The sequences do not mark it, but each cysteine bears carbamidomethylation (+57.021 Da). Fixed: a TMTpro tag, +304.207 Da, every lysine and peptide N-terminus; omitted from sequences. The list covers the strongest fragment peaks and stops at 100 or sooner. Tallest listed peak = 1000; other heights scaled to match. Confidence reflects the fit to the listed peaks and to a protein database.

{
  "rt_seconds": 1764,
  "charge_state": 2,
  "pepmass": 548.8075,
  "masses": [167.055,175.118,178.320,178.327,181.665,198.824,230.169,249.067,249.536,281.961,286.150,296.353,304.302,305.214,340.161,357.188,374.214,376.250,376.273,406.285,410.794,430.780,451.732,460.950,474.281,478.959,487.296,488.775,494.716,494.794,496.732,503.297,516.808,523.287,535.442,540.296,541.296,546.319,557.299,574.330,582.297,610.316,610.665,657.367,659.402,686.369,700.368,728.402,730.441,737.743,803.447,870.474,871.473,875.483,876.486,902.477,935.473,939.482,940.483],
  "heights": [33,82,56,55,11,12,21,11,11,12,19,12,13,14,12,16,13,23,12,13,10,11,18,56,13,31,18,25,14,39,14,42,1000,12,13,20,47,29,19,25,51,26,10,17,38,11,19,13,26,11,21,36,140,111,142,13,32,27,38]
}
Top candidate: AM[Oxidation]SIAQR
Confidence: good
Other contenders: none found
Mods: oxidation on M2; Monoisotopic mass: 1095.6031 Da; Mass error: -2.4 ppm; Backbone bonds with an ion: 5 of 6; Protein match: Condensin complex subunit 3 (NCAPG, Q9BPX3); Organism: Homo sapiens; Neutral mass: 1095.600 Da; Order not shown by the fragments: A5-Q6
Annotation:
516.808	precursor-CH4SO 2+
175.118	y1
659.402	b4-CH4SO
546.319	b3-CH4SO
610.316	b3
730.441	b5-CH4SO
574.330	y5
376.250	b1
540.296	precursor-NH3 2+
286.150	y2-NH3
557.299	y5-NH3
487.296	y4
657.367	y6-CH4SO
357.188	y3-NH3
305.214	intact tag
374.214	y3
523.287	b2

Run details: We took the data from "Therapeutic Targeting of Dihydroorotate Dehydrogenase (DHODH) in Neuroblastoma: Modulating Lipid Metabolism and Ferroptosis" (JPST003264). The sample was sourced from Homo sapiens. Conditions of this sample: strain: SK-N-BE(2)C; material: cells; medium: DMEM with 10% fetal bovine serum; mixed conditions: Regorafenib vs DMSO vehicle, DHODH shRNA knockdown vs LacZ control; fraction: fraction 7. Digestion was done with trypsin. The instrument was Orbitrap Fusion Lumos, and the fragmentation method was HCD.